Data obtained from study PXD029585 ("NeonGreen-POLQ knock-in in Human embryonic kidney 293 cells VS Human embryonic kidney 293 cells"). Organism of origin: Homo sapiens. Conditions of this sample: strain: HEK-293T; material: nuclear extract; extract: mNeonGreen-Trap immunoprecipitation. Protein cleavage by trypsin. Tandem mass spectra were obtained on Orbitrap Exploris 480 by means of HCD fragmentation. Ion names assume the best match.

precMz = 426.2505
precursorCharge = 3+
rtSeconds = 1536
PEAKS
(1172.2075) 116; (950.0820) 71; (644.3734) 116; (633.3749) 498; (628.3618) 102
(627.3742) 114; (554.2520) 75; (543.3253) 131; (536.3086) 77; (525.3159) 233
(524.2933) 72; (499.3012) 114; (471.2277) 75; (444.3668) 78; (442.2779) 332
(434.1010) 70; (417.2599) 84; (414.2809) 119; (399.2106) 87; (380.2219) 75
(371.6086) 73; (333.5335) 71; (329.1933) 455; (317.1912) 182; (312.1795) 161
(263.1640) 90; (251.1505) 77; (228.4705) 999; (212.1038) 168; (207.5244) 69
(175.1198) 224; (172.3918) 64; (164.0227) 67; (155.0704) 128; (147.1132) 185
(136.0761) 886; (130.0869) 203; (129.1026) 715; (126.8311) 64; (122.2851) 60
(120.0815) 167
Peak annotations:
- 147.1132: y1
- 633.3749: y5
- 317.1912: y5(2+)
- 329.1933: b3
- 442.2779: b4
- 543.3253: b5
- 644.3734: b6
- 129.1026: y1-18
- 130.0869: y1-17
- 525.3159: b5-18
- 263.1640: b5-18(2+)
- 414.2809: a4
- 120.0815: immonium F
Rank 1: RTAITTPNFKK, almost certain
Mods: none | Formula: C57H97N17O16 | Monoisotopic mass: 1275.7299 Da | Order not fixed by the main ion series: R1-A3, P7-K10